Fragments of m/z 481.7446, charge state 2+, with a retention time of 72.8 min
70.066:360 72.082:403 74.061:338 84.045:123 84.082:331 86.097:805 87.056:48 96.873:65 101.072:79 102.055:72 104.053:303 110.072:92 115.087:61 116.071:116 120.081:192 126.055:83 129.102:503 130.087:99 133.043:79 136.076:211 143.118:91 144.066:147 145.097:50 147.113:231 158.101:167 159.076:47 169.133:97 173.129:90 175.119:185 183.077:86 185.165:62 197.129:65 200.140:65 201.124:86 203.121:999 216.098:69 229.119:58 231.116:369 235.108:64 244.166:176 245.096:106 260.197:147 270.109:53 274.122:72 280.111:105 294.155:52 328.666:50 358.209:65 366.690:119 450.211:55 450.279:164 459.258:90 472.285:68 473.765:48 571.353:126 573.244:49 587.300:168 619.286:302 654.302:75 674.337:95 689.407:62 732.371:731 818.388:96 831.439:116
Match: MVIC(cam)TNPK 99%
Intensity explained: 62% | Measured neutral mass: 961.475 Da | Cleavage: one end was not made by the enzyme | Stretches of unproven order: none
Matched peaks:
P immonium 70.066
V immonium 72.082
T immonium 74.061
K-NH3 immonium 84.082
L/I immonium 86.097
N immonium 87.056
M immonium 104.053
y1-H2O 129.102
y1-NH3 130.087
C(cam) immonium 133.043
y1 147.113
a2 203.121
TN internal 216.098
b2 231.116
y2 244.166
IC(cam) internal 274.122
y3 358.209
y6++ 366.690
y4 459.258
y5 619.286
y6 732.371
y7 831.439

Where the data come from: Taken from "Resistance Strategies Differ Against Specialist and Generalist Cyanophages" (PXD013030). Digestion enzyme: trypsin. Instrument: Q Exactive, HCD.